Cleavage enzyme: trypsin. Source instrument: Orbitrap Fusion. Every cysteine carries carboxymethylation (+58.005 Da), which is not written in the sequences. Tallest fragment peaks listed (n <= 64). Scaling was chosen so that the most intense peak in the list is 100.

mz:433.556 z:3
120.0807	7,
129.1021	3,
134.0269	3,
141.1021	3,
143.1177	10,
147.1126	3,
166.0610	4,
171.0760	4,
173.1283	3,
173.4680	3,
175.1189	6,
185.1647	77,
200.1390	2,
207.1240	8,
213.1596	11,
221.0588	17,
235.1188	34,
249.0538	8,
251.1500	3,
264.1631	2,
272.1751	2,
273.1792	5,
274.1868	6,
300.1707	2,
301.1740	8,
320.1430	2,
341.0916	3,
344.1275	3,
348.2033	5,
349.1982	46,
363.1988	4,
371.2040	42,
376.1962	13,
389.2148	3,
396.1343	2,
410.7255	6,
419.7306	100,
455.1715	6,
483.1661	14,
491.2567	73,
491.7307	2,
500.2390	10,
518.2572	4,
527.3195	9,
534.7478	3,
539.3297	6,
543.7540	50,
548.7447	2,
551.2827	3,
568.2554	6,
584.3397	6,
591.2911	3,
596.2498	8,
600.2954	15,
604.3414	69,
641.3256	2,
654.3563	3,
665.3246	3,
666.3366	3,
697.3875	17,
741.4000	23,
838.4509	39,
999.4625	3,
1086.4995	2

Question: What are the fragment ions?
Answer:
m/z 175.1189: y1 +R
m/z 363.1988: y3 +ST
m/z 491.2567: y5 +GA
m/z 604.3414: y6 +L
m/z 741.4000: y7 +H
m/z 371.2040: y7++
m/z 838.4509: y8 +P
m/z 419.7306: y8++
m/z 999.4625: y9 +C
m/z 500.2390: y9++
m/z 1086.4995: y10 +S
m/z 543.7540: y10++
m/z 600.2954: y11++ +I
m/z 213.1596: b2 +VI
m/z 410.7255: y8-H2O++
m/z 534.7478: y10-H2O++
m/z 591.2911: y11-H2O++
m/z 185.1647: a2
m/z 207.1240: PH-CO internal
m/z 221.0588: SC-CO internal
m/z 235.1188: PH internal
m/z 249.0538: SC internal
m/z 251.1500: HL internal
m/z 348.2033: PHL internal
m/z 396.1343: CPH internal
m/z 483.1661: SCPH internal

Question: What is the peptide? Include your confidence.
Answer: VISCPHLGASTR (99%)

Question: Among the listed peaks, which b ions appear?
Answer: b2.

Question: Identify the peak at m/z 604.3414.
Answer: What appears at m/z 604.3414 is y6, namely the last 6 residues (LGASTR), charge 1+.